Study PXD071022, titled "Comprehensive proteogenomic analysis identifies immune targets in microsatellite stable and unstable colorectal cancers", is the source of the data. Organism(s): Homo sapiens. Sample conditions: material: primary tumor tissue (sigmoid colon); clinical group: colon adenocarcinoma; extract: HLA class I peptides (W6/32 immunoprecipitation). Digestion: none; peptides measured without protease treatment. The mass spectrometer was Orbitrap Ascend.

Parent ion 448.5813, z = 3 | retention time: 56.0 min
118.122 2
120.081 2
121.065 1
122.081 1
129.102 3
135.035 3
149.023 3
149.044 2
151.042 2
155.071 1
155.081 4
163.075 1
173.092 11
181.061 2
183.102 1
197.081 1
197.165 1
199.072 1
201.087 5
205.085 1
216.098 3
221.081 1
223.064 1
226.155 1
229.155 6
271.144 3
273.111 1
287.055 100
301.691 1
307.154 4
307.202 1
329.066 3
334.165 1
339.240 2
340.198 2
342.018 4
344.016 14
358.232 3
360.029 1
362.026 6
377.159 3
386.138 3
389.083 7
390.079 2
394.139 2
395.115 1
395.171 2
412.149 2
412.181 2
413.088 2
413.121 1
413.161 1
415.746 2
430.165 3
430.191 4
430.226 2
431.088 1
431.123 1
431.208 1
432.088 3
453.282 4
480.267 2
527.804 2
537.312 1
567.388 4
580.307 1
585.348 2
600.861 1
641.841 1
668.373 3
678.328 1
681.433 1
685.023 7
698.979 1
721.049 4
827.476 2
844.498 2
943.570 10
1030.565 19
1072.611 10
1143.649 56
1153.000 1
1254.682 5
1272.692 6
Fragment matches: [(301.691, "y5++"), (358.232, "y6++"), (844.498, "y7+"), (943.570, "y8+"), (1072.611, "y9+"), (1143.649, "y10+"), (1272.692, "y11+"), (201.087, "b2+"), (585.348, "y5-NH3+"), (827.476, "y7-NH3+"), (527.804, "y9-H2O++"), (1254.682, "y11-H2O+"), (173.092, "a2+")]
Top hit: AEAEVELSARRL, probability 0.99
PTMs: none | Formula: C56H98N18O20 | Calculated mass: 1342.7205 Da | Intensity explained: 29% | Bonds covered: 7 of 11 | From protein: Aldehyde dehydrogenase family 16 member A1 (ALDH16A1, Q8IZ83) | Location: 620-631 | Organism: Homo sapiens | Neutral mass: 1342.722 Da | Stretches of unproven order: S8-L12